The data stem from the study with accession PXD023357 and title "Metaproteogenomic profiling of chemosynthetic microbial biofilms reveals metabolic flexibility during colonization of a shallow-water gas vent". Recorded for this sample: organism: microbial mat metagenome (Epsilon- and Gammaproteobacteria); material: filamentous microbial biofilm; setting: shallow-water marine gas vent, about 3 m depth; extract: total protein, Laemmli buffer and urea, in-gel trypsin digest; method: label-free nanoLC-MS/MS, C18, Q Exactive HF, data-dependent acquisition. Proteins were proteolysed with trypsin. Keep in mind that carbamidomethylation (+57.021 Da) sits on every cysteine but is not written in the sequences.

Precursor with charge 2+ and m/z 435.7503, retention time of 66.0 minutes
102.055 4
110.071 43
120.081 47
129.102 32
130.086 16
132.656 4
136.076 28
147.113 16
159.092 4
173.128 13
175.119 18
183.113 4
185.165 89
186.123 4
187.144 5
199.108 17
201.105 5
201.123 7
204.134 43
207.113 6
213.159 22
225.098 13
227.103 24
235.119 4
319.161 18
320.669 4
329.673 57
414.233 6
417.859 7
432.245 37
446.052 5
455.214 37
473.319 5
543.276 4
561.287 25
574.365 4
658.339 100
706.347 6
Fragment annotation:
- 102.055: imm E
- 129.102: y1-H2O
- 130.086: y1-NH3
- 147.113: y1
- 185.165: a2
- 186.123: y2-H2O
- 199.108: int PE-CO
- 204.134: y2
- 213.159: b2
- 227.103: int PE
- 319.161: y3
- 320.669: y6-H2O++
- 329.673: y6++
- 414.233: y4-H2O
- 432.245: y4
- 455.214: int PELD
- 543.276: y5-H2O
- 561.287: y5
- 658.339: y6
Peptide call: VIPELDGK [98%]
Modifications: none; Formula: C39H67N9O13; Share of listed intensity explained: 71%; Backbone bonds with an ion: 6 of 7; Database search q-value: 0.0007; Neutral mass: 869.486 Da